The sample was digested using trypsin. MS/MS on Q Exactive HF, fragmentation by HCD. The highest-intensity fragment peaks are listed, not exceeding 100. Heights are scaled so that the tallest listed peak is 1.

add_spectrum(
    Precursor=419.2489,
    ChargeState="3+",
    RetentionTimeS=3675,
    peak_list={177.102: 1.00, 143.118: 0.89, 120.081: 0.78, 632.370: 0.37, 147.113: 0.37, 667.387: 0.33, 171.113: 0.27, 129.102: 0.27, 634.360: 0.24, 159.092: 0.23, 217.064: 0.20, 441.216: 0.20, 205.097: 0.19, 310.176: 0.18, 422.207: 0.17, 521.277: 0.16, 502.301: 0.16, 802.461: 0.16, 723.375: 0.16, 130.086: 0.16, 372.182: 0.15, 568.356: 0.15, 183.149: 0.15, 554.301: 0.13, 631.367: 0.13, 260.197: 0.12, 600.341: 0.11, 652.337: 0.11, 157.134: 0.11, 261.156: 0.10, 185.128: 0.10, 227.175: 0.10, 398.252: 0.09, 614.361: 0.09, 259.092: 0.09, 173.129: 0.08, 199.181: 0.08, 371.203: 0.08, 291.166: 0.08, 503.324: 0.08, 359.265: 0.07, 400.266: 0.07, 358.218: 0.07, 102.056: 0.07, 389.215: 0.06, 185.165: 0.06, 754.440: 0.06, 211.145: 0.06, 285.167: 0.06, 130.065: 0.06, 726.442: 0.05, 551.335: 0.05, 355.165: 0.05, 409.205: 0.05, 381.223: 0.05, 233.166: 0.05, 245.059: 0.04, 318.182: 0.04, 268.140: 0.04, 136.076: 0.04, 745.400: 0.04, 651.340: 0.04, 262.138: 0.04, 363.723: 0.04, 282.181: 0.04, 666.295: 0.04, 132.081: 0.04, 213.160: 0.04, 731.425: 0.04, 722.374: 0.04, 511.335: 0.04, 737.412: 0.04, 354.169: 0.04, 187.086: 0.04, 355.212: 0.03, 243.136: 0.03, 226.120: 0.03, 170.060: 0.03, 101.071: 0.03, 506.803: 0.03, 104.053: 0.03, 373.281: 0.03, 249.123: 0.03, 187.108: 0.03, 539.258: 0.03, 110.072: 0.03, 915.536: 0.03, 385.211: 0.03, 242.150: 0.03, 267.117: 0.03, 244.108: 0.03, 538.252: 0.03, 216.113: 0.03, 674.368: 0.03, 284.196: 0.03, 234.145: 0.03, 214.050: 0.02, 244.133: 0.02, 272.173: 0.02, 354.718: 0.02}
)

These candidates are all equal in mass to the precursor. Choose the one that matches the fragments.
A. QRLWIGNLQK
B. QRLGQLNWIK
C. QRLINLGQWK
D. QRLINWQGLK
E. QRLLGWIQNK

E, i.e. QRLLGWIQNK. Match counts for b and y ions: 5 for A, 4 for B, 6 for C, 7 for D and 10 for E.

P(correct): 0.99
Explained peaks: 147.113: y1, 129.102: y1-H2O, 159.092: immonium W, 502.301: y4, 130.086: y1-NH3, 568.356: b5, 261.156: y2, 398.252: b3, 371.203: y3-H2O, 389.215: y3, 754.440: b6, 285.167: b2, 726.442: a6, 551.335: b5-NH3, 381.223: b3-NH3, 268.140: b2-NH3, 745.400: y6, 511.335: b4, 737.412: b6-NH3, 101.071: a1, 244.133: y2-NH3
Apparently also in the isolation window: GFLVMGSK (2+), giving 205.097: b2, 234.145: y2, 291.166: y3, 318.182: b3, 422.207: y4, 521.277: y5, 634.360: y6